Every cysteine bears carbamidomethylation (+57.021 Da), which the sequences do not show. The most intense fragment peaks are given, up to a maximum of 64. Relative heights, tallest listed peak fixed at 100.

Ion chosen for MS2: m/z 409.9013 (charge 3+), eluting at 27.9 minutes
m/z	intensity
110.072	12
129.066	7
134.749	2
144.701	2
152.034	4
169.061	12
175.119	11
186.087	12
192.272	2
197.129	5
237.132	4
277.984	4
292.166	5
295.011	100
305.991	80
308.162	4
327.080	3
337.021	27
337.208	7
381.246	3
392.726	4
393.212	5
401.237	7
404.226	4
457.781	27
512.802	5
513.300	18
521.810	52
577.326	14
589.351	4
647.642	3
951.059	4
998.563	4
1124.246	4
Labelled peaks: 175.119 (y1 +R) | 404.226 (y3 +QT) | 337.208 (y5++ +RL) | 401.237 (y6++ +Q) | 457.781 (y7++ +I) | 521.810 (y8++ +Q) | 186.087 (b2 +GQ) | 392.726 (y6-NH3++) | 512.802 (y8-H2O++) | 513.300 (y8-NH3++) | 577.326 (y9-NH3++) | 169.061 (b2-NH3)
Ranked matches: {"GQQIQRLQTR": "99%"}
Chemical formula: C50H90N20O16; Monoisotopic mass: 1226.6844 Da; Precursor error: -1.9 ppm; Bond coverage: 6 of 9; Precursor neutral mass: 1226.682 Da

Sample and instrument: organism=Homo sapiens. The proteins underwent trypsin digestion. Peptide fragmentation: HCD.